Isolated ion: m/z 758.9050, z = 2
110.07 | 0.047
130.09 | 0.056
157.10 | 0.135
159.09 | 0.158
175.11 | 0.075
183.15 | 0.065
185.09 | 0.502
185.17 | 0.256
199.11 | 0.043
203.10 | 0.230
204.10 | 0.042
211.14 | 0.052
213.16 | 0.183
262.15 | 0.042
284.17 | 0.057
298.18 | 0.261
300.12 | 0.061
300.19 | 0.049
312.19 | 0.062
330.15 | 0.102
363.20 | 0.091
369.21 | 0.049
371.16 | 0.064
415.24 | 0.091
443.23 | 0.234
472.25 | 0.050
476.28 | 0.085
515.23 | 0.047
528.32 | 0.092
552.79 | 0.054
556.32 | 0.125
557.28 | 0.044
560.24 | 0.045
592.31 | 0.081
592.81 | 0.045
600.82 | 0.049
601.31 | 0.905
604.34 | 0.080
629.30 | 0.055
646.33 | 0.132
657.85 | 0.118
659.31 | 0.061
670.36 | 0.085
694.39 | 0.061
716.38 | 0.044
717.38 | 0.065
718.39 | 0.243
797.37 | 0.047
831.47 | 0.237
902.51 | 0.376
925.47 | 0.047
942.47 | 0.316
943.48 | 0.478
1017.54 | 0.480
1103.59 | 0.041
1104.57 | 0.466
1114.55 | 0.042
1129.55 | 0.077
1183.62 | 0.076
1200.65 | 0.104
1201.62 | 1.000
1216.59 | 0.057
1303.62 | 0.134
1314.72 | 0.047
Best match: TTLPSN[Deamidated]ALNQLTSR (near certain)
PTMs: deamidation on N6; Explained intensity: 60%; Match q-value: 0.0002; Source protein: Acetolactate synthase catalytic subunit, mitochondrial (ILV2, P07342); Species: Saccharomyces cerevisiae; Precursor neutral mass: 1515.795 Da; Residues the ladder does not order: S13-R14
Peak annotations: 175.11 -> a2, 183.15 -> int LP-28, 185.09 -> b2-18, 203.10 -> b2, 211.14 -> int LP, 262.15 -> y2, 298.18 -> b3-18, 300.12 -> int PSN[Deamidated], 312.19 -> int TLP, 363.20 -> y3, 371.16 -> int PSN[Deamidated]A, 476.28 -> y4, 552.79 -> y10^2, 592.31 -> y11-18^2, 592.81 -> y11-17^2, 601.31 -> y11^2, 604.34 -> y5, 657.85 -> y12^2, 718.39 -> y6, 831.47 -> y7, 902.51 -> y8, 1017.54 -> y9, 1104.57 -> y10, 1183.62 -> y11-18, 1201.62 -> y11, 1314.72 -> y12

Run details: The material is from Saccharomyces cerevisiae. Sample conditions: material: mitochondria; genotype: wild type; method: Orbitrap Exploris 480, DDA positive mode. The proteins underwent trypsin digestion. How were the ions fragmented? By HCD.